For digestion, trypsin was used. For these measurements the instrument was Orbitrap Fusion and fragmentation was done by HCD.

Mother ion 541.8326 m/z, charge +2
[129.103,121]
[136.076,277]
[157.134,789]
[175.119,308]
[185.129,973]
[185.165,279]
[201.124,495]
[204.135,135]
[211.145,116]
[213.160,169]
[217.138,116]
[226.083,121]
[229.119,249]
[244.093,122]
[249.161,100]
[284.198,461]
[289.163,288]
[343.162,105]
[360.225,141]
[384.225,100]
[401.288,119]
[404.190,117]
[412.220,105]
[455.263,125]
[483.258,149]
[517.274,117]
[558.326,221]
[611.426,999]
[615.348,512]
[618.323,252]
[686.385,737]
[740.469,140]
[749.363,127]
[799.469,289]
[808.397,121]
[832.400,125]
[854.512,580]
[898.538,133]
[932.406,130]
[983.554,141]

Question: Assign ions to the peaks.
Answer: 204.14 -> y2, 360.23 -> y4, 558.33 -> y6, 615.35 -> y7, 686.39 -> y8, 799.47 -> y9, 898.54 -> y10, 185.13 -> b2, 284.20 -> b3, 129.10 -> y1-18, 157.13 -> a2, 185.17 -> int. IV-28, 213.16 -> int. IV, 412.22 -> int. PTGVG

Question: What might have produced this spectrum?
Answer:
  AIVIAGPTGVGK: secure
Likely co-fragmented peptide: VENEPIIIR/2 at m/z 541.81, with 175.12 -> y1, 229.12 -> b2, 343.16 -> b3, 401.29 -> y3, 611.43 -> y5, 740.47 -> y6, 854.51 -> y7, 983.55 -> y8